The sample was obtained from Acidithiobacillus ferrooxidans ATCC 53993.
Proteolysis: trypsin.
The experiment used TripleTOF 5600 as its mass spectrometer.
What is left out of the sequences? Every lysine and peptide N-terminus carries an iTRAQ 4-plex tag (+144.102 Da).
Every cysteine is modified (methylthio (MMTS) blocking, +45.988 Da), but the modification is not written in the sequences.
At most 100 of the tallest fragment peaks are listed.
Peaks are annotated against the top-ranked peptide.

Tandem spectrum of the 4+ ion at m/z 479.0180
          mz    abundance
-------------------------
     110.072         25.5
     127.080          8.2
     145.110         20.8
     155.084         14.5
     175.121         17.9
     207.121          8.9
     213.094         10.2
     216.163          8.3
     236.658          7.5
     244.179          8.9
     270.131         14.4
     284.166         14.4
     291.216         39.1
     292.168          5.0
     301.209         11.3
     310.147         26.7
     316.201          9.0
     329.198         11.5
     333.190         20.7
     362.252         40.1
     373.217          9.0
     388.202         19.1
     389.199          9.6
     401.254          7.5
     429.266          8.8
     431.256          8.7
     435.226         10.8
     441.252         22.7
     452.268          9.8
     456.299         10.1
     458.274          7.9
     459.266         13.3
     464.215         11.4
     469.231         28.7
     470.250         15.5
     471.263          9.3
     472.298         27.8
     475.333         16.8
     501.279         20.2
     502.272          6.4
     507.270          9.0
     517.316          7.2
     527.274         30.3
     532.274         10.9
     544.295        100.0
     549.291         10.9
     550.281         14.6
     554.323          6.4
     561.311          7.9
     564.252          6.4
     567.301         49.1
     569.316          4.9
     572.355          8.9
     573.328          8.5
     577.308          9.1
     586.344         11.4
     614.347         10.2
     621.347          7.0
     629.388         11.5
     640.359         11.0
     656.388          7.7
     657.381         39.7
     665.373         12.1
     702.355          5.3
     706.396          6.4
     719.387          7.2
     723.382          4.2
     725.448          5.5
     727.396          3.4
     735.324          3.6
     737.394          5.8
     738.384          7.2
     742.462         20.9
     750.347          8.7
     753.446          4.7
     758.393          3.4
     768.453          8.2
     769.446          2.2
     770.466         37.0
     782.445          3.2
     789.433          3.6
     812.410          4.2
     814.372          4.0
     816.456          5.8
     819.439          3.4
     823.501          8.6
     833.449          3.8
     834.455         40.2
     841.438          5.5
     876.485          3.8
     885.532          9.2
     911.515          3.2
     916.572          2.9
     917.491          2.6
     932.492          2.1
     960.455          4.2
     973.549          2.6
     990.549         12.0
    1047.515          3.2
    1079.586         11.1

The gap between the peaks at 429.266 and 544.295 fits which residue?
gap=115.029; residue=aspartate (D); residue mass=115.027

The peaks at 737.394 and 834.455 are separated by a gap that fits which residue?
Measured gap 97.061 versus residue mass 97.053: a match to proline (P).

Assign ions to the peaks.
544.295: b3; 567.301: y5; 834.455: y8; 657.381: b4; 770.466: b5; 527.274: b3-NH3; 110.072: imm. H; 145.110: whole tag; 333.190: y3; 175.121: y1; 470.250: y4; 550.281: y5-NH3; 665.373: b11-NH3²⁺; 629.388: a4; 329.198: b4²⁺; 464.215: internal PPDPG; 301.209: b1; 1079.586: b8; 640.359: b4-NH3; 549.291: y5-H2O; 429.266: b2; 561.311: b14³⁺; 719.387: y7-H2O; 737.394: y7; 816.456: y8-H2O; 753.446: b5-NH3

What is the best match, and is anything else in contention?
RQDLLPPDPGLPHTGR
Match confidence: 99%
Other contenders: none close

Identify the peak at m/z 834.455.
Identity of m/z 834.455: y8 - the last 8 residues (PGLPHTGR), charge 1+.